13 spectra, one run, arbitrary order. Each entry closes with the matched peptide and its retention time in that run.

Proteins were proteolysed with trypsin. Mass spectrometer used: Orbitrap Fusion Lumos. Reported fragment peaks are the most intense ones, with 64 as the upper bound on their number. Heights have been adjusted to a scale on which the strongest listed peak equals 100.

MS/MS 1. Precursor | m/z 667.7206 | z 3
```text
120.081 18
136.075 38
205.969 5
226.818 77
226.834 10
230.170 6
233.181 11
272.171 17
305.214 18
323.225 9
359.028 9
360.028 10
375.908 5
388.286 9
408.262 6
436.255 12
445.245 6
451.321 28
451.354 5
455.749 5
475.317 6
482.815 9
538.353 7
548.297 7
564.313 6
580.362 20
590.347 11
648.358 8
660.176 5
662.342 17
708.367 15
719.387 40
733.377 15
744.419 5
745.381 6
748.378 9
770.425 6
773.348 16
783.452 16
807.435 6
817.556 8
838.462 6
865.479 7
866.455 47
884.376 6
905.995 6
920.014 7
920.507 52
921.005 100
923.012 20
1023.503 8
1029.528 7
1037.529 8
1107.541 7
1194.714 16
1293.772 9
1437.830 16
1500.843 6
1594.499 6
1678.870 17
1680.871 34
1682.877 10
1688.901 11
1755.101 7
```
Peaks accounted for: 272.171: y2 +PR, 817.556: y4 +LK[TMTpro], 482.815: y5^2 +F, 1194.714: y7 +TE, 1437.830: y10 +GSV, 783.452: y11^2 +Q, 436.255: b1 +[TMTpro]-M, 564.313: b2 +Q, 708.367: b4 +GS, 807.435: b5 +V, 1037.529: b7 +TE, 408.262: a1, 120.081: immonium F, 305.214: tag ion
Call: [TMTpro]-MQGSVTEFLK[TMTpro]PR - 99%
Elution time: 71.4 minutes

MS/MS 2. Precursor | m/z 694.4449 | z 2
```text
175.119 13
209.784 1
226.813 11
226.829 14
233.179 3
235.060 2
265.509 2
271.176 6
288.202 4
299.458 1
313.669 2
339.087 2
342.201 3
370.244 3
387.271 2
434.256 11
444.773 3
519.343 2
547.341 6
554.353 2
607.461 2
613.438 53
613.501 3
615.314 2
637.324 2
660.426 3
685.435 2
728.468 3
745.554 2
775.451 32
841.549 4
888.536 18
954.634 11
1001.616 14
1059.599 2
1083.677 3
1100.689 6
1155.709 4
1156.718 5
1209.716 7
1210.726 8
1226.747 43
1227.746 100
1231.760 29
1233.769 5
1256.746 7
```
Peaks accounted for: 175.119: y1 +R, 288.202: y2 +L, 387.271: y3 +V, 613.438: y5 +LL, 728.468: y6 +D, 841.549: y7 +L, 954.634: y8 +L, 434.256: b1 +[TMTpro]-E, 547.341: b2 +L, 660.426: b3 +L, 775.451: b4 +D, 888.536: b5 +L, 1001.616: b6 +L, 1100.689: b7 +V, 271.176: y2-NH3, 370.244: y3-NH3, 519.343: a2, 685.435: prec-H2O^2, 342.201: LLD internal
Call: [TMTpro]-ELLDLLVLR - 99%
Elution time: 93.2 minutes

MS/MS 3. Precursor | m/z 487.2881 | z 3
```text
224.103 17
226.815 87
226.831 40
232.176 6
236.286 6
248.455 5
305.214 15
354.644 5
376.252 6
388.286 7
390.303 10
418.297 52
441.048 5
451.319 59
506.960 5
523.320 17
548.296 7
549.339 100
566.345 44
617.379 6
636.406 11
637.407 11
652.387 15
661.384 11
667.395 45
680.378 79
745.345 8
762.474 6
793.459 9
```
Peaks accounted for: 451.319: y1 +K[TMTpro], 566.345: y2 +D, 667.395: y3 +T, 418.297: b1 +[TMTpro]-L, 549.339: b2 +M, 680.378: b3 +M, 793.459: b4 +L, 762.474: y4-H2O, 390.303: a1, 652.387: a3, 305.214: tag ion
Call: [TMTpro]-LMMLTDK[TMTpro] - 99%
Elution time: 78.2 minutes

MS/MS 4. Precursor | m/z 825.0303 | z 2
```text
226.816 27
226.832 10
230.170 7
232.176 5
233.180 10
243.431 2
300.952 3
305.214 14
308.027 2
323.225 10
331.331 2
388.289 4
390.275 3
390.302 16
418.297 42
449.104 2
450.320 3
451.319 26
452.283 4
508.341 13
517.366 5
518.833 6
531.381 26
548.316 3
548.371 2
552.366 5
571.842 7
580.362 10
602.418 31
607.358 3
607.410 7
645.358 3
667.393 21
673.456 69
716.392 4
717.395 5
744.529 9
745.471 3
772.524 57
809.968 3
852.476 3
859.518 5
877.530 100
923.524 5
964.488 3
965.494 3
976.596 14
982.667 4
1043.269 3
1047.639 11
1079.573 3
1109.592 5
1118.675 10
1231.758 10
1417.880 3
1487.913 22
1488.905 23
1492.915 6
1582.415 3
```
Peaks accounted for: 451.319: y1 +K[TMTpro], 580.362: y2 +E, 667.393: y3 +S, 877.530: y5 +PL, 976.596: y6 +V, 1047.639: y7 +A, 1118.675: y8 +A, 1231.758: y9 +L, 418.297: b1 +[TMTpro]-L, 531.381: b2 +L, 602.418: b3 +A, 673.456: b4 +A, 772.524: b5 +V, 982.667: b7 +PL, 859.518: y5-H2O, 390.302: a1, 744.529: a5, 305.214: tag ion
Call: [TMTpro]-LLAAVPLSEK[TMTpro] - 99%
Elution time: 81.9 minutes

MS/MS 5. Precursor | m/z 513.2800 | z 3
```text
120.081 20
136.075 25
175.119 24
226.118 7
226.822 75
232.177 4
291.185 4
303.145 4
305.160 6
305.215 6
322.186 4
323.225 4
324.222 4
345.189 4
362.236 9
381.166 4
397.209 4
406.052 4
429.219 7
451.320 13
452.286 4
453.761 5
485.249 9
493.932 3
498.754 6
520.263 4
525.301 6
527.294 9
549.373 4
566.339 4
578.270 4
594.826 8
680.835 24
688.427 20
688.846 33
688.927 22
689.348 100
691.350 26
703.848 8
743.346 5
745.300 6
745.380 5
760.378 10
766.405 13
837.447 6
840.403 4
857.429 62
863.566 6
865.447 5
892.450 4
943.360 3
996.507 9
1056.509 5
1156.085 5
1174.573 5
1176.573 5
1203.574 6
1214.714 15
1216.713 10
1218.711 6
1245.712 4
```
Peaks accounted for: 175.119: y1 +R, 322.186: y2 +F, 485.249: y3 +Y, 760.378: y5 +QF, 857.429: y6 +P, 429.219: y6^2, 362.236: b1 +[TMTpro]-G, 525.301: b2 +Y, 453.761: b5^2 +RPQ, 527.294: b6^2 +F, 305.160: y2-NH3, 743.346: y5-NH3, 840.403: y6-NH3, 996.507: y7-NH3, 498.754: y7-NH3^2, 120.081: immonium F, 136.075: immonium Y, 305.215: tag ion
Call: [TMTpro]-GYRPQFYFR - 99%
Elution time: 60.3 minutes

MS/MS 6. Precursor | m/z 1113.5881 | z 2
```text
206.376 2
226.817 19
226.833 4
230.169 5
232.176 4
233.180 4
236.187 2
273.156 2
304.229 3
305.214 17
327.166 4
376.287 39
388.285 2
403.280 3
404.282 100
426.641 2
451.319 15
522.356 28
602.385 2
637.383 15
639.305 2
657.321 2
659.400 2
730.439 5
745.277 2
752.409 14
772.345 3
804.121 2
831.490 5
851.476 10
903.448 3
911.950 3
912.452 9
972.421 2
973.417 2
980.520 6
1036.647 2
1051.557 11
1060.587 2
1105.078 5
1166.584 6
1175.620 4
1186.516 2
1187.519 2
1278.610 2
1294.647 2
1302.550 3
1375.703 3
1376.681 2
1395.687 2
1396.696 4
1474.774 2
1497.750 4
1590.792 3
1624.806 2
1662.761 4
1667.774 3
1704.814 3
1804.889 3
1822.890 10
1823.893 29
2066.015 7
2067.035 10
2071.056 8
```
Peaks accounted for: 451.319: y1 +K[TMTpro], 522.356: y2 +A, 637.383: y3 +D, 752.409: y4 +D, 851.476: y5 +V, 980.520: y6 +E, 1051.557: y7 +A, 1166.584: y8 +D, 1294.647: y9 +Q, 1395.687: y10 +T, 1624.806: y13 +GAT, 1822.890: y15 +PT, 911.950: y15^2, 404.282: b1 +[TMTpro]-V, 602.385: b3 +PT, 659.400: b4 +G, 730.439: b5 +A, 831.490: b6 +T, 1060.587: b8 +TQ, 1175.620: b9 +D, 1375.703: b11 +AE, 1474.774: b12 +V, 1704.814: b14 +DD, 639.305: y9-NH3^2, 1804.889: y15-H2O, 903.448: y15-NH3^2, 376.287: a1, 1105.078: prec-NH3^2, 327.166: PTGA internal, 305.214: tag ion
Call: [TMTpro]-VPTGATTQDAEVDDAK[TMTpro] - 99%
Elution time: 51.9 minutes

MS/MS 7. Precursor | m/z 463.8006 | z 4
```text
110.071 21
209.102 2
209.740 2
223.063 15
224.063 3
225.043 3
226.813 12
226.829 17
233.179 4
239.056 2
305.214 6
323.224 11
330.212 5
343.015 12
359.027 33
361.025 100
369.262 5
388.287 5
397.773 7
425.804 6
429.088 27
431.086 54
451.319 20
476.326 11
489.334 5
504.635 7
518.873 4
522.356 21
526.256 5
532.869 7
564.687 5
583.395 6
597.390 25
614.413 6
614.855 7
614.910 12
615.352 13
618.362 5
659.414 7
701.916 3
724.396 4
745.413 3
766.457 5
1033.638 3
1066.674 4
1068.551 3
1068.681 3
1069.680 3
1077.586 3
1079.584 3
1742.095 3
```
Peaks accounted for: 451.319: y1 +K[TMTpro], 522.356: y2 +A, 659.414: y3 +H, 330.212: y3^2, 369.262: b1^2 +[TMTpro]-K[TMTpro], 425.804: b2^2 +L, 476.326: b3^2 +T, 532.869: b4^2 +L, 597.390: b5^2 +E, 110.071: immonium H, 305.214: tag ion
Call: [TMTpro]-K[TMTpro]LTLEHAK[TMTpro] - 99%
Elution time: 50.3 minutes

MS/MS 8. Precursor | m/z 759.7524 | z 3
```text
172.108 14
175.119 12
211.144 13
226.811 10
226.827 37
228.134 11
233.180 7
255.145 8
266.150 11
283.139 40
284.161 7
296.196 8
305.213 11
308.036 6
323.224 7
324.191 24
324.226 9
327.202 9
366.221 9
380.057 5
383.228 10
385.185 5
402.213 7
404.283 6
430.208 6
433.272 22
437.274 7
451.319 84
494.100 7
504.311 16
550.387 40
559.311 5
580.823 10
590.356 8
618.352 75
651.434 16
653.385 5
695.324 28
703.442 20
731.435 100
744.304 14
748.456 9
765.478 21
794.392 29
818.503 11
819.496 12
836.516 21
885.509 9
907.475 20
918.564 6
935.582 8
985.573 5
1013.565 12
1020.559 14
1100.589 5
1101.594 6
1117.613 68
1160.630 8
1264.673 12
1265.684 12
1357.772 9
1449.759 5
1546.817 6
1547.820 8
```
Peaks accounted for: 175.119: y1 +R, 695.324: y5, 794.392: y6 +V, 907.475: y7 +L, 1020.559: y8 +L, 1117.613: y9 +P, 559.311: y9^2, 1264.673: y10 +F, 1449.759: y12 +GQ, 1546.817: y13 +P, 433.272: b1 +[TMTpro]-Q, 504.311: b2 +A, 618.352: b3 +N, 731.435: b4 +L, 885.509: b6 +PG, 1013.565: b7 +Q, 1160.630: b8 +F, 1100.589: y9-NH3, 590.356: a3, 703.442: a4, 985.573: a7, 211.144: LP internal, 228.134: NL internal, 283.139: PGQ internal, 324.226: PLL internal, 430.208: PGQF internal, 305.213: tag ion, 1101.594: y9-NH3+i, 1265.684: y10+i, 1547.820: y13+i
Call: [TMTpro]-QANLPGQFPLLVGYYHR - 99%
Elution time: 82.8 minutes

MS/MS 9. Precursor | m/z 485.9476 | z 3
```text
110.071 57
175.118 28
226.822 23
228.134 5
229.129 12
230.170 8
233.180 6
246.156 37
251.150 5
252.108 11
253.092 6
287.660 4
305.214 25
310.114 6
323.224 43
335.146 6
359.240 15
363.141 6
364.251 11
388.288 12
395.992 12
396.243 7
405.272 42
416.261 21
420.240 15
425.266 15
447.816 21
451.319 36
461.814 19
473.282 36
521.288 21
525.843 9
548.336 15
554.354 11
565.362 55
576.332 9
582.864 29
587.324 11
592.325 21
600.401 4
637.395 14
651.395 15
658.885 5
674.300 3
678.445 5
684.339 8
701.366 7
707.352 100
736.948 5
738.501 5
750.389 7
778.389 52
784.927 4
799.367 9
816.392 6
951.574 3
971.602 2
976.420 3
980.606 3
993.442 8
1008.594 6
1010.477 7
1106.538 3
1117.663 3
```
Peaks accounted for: 451.319: y1 +K[TMTpro], 565.362: y2 +N, 678.445: y3 +L, 420.240: b1 +[TMTpro]-D, 521.288: b2 +T, 592.325: b3 +A, 707.352: b4 +D, 778.389: b5 +A, 548.336: y2-NH3, 750.389: a5, 305.214: tag ion
Call: [TMTpro]-DTADALNK[TMTpro] - 99%
Elution time: 47.1 minutes

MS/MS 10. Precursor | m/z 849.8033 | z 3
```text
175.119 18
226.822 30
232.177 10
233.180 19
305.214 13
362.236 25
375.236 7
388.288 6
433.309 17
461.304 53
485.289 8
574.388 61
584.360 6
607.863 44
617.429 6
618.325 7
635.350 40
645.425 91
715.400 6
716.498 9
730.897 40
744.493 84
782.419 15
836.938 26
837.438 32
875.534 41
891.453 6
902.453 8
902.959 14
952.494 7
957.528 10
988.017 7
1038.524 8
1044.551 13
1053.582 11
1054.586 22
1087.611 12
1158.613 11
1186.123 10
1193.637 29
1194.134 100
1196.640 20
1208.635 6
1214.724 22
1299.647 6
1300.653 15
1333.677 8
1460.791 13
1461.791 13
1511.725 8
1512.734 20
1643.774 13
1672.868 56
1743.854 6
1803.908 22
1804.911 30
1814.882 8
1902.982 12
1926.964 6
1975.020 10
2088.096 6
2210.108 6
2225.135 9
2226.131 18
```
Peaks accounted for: 175.119: y1 +R, 375.236: y3 +TV, 635.350: y5 +PY, 782.419: y6 +F, 1214.724: y7 +K[TMTpro], 607.863: y7^2, 1460.791: y9 +MD, 730.897: y9^2, 1672.868: y11 +PD, 836.938: y11^2, 1803.908: y12 +M, 902.453: y12^2, 1902.982: y13 +V, 362.236: b1 +[TMTpro]-G, 461.304: b2 +V, 574.388: b3 +L, 645.425: b4 +A, 744.493: b5 +V, 875.534: b6 +M, 1087.611: b8 +PD, 1333.677: b10 +MD, 618.325: y5-NH3, 433.309: a2, 617.429: a4, 716.498: a5, 891.453: PDMDK[TMTpro] internal, 1038.524: PDMDK[TMTpro]F internal, 305.214: tag ion, 837.438: y11^2+i, 902.959: y12^2+i, 1461.791: y9+i, 1804.911: y12+i
Call: [TMTpro]-GVLAVMPDMDK[TMTpro]FPYTVR - 99%
Elution time: 85.7 minutes

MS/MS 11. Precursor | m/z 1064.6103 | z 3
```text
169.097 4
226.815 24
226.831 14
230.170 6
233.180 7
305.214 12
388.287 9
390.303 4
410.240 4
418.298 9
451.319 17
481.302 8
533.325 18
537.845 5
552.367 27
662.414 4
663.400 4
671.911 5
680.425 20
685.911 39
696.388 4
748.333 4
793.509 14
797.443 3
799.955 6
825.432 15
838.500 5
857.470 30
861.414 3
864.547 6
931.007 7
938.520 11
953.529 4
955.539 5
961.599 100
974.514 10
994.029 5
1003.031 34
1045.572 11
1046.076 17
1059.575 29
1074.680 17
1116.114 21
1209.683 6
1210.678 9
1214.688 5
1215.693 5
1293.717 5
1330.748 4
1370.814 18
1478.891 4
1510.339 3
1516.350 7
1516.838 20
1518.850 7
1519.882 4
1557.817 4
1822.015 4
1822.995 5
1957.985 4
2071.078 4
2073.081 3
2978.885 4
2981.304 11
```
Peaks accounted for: 451.319: y1 +K[TMTpro], 552.367: y2 +T, 680.425: y3 +Q, 793.509: y4 +L, 864.547: y5 +A, 961.599: y6 +P, 481.302: y6^2, 1074.680: y7 +I, 537.845: y7^2, 1478.891: y11, 1822.015: y14 +PMD, 418.298: b1 +[TMTpro]-L, 533.325: b2 +D, 696.388: b3 +Y, 825.432: b4 +E, 938.520: b5 +L, 1370.814: b6 +K[TMTpro], 685.911: b6^2, 799.955: b8^2 +PM, 857.470: b9^2 +D, 931.007: b10^2 +F, 974.514: b11^2 +S, 1003.031: b12^2 +G, 1059.575: b13^2 +I, 1116.114: b14^2 +I, 662.414: y3-H2O, 663.400: y3-NH3, 994.029: b12-H2O^2, 390.303: a1, 169.097: PA internal, 410.240: PALQ internal, 838.500: YELK[TMTpro] internal, 305.214: tag ion
Call: [TMTpro]-LDYELK[TMTpro]PMDFSGIIPALQTK[TMTpro] - 99%
Elution time: 90.2 minutes

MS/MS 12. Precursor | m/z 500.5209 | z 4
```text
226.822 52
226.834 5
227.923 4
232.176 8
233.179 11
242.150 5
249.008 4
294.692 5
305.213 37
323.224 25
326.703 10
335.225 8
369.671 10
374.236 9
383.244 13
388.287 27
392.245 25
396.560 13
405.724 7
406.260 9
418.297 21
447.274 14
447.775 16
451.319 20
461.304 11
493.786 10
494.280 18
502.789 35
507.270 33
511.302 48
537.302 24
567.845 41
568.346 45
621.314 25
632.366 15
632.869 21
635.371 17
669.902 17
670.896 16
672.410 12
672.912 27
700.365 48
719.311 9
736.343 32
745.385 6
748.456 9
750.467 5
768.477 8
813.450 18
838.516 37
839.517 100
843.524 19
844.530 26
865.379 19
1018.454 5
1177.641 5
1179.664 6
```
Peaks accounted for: 326.703: y5^2, 383.244: y6^2 +I, 447.274: y7^2 +Q, 511.302: y8^2 +Q, 567.845: y9^2 +L, 632.366: y10^2 +E, 392.245: b1 +[TMTpro]-S, 507.270: b2 +D, 621.314: b3 +N, 736.343: b4 +D, 865.379: b5 +E, 635.371: y5-NH3, 748.456: y6-NH3, 502.789: y8-NH3^2, 719.311: b4-NH3, 305.213: tag ion, 447.775: y7^2+i, 568.346: y9^2+i, 632.869: y10^2+i
Call: [TMTpro]-SDNDELQQIAHLRR - 99%
Elution time: 54.3 minutes

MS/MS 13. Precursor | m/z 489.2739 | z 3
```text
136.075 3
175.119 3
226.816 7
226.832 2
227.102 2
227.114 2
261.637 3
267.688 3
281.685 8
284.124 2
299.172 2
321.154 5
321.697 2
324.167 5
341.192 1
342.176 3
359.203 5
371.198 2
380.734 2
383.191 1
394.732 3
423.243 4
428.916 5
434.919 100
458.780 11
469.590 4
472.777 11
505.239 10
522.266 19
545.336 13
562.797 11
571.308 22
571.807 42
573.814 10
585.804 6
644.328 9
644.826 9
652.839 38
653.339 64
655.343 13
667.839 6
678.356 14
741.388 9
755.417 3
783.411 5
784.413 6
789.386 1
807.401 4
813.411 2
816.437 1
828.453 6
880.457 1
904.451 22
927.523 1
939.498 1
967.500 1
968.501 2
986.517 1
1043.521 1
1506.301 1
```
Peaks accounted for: 522.266: y4, 261.637: y4^2, 678.356: y6 +GV, 807.401: y7 +E, 904.451: y8 +P, 281.685: b2^2 +[TMTpro]-TR, 394.732: b4^2 +PE, 423.243: b5^2 +G, 472.777: b6^2 +V, 321.154: y2-NH3, 505.239: y4-NH3, 789.386: y7-H2O, 1043.521: y9-NH3, 545.336: b2-NH3, 321.697: b3-NH3^2, 828.453: b5-NH3, 927.523: b6-NH3, 284.124: PEG internal, 341.192: PSR internal, 383.191: PEGV internal, 136.075: immonium Y
Call: [TMTpro]-TRPEGVPSRY - 99%
Elution time: 36.4 minutes